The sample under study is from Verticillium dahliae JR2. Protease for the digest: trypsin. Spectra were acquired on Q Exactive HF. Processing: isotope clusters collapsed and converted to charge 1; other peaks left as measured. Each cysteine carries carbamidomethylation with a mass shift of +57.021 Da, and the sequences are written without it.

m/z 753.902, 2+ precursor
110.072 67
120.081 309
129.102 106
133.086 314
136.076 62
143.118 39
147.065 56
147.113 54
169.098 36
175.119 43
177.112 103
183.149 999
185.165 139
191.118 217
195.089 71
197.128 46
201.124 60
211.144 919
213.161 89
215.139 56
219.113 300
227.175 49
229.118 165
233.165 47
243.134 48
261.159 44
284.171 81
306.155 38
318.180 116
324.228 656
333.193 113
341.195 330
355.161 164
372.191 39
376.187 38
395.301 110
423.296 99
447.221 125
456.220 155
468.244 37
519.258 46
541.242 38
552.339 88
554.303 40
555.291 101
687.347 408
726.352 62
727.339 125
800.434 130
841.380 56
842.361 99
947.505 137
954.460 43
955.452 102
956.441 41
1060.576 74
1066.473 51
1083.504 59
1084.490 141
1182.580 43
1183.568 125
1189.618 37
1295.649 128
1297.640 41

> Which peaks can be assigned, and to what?
120.08 [F immonium]; 129.10 [y1-H2O+]; 147.11 [y1+]; 191.12 [a2+]; 219.11 [b2+]; 318.18 [b3+]; 333.19 [y2+]; 355.16 [internal-PAAD]; 376.19 [internal-FVE]; 447.22 [b4+]; 519.26 [y4+]; 541.24 [internal-PAADW]; 687.35 [y6+]; 800.43 [y7+]; 947.51 [y8+]; 1060.58 [y9+]; 1189.62 [y10+]

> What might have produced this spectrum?
1. AFVELFLPAADWK - 99%

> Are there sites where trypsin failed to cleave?
No site was missed.

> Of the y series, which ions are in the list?
y1, y2, y4, y6, y7, y8, y9 and y10.

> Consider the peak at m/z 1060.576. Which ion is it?
The ion observed at m/z 1060.576 is y9+. It represents the last 9 residues (LFLPAADWK), charge 1+.

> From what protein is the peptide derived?
MTHFR SAM-binding regulatory domain-containing protein (BJF96_g5982, A0A366NYS4), residues 533 to 545.